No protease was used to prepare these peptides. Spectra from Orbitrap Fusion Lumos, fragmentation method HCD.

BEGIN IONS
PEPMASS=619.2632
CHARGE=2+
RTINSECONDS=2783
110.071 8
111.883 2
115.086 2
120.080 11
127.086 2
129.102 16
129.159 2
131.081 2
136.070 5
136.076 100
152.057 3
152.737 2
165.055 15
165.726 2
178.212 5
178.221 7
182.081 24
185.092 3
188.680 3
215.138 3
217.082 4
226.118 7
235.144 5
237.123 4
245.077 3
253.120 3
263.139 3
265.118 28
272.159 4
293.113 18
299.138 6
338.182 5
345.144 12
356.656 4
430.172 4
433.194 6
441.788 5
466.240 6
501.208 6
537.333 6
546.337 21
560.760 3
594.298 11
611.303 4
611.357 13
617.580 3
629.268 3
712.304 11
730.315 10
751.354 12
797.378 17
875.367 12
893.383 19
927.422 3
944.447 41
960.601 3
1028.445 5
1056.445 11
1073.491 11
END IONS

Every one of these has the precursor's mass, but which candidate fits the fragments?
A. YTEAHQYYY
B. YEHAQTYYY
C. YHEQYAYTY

Candidate B: YEHAQTYYY.

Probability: 0.99
Peak annotations:
| m/z | ion |
|---|---|
| 110.07 | imm. H |
| 136.08 | imm. Y |
| 182.08 | y1 |
| 265.12 | a2 |
| 293.11 | b2 |
| 345.14 | y2 |
| 356.66 | b6-H2O++ |
| 430.17 | b3 |
| 501.21 | b4 |
| 629.27 | b5 |
| 712.30 | b6-H2O |
| 730.32 | b6 |
| 875.37 | b7-H2O |
| 893.38 | b7 |
| 1028.45 | a8 |
| 1056.45 | b8 |